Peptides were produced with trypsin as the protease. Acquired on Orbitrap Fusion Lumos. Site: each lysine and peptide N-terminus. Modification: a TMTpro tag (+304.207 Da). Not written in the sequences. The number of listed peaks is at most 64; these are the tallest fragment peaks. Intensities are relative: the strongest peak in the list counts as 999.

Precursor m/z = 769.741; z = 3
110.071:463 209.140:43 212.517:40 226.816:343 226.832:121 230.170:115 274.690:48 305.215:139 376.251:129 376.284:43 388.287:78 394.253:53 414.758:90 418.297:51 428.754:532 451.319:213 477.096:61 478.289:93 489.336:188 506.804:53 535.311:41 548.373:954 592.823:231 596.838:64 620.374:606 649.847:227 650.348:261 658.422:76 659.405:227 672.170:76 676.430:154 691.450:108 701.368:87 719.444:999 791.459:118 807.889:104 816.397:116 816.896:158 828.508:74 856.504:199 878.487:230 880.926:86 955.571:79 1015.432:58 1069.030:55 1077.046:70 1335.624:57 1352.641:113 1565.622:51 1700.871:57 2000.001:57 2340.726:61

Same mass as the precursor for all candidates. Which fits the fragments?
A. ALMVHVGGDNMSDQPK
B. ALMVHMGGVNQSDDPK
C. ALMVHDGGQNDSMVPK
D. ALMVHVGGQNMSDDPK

Answer: A (ALMVHVGGDNMSDQPK). Matched b and y ions: 20 for A, 9 for B, 9 for C and 14 for D.

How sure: confident
Fragment matches:
* 110.071 = imm. H
* 274.690 = y2^2+
* 305.215 = cleaved tag
* 376.251 = b1
* 428.754 = b5^2+
* 451.319 = y1
* 478.289 = b6^2+
* 489.336 = b2
* 506.804 = b7^2+
* 535.311 = b8^2+
* 548.373 = y2
* 592.823 = b9^2+
* 620.374 = b3
* 649.847 = b10^2+
* 650.348 = b10^2+ isotope
* 658.422 = y3-H2O
* 659.405 = y3-NH3
* 676.430 = y3
* 691.450 = a4
* 719.444 = b4
* 791.459 = y4
* 807.889 = b13-NH3^2+
* 816.397 = b13^2+
* 816.896 = b13^2+ isotope
* 828.508 = a5
* 856.504 = b5
* 878.487 = y5
* 955.571 = b6
* 1335.624 = y10-NH3
* 1352.641 = y10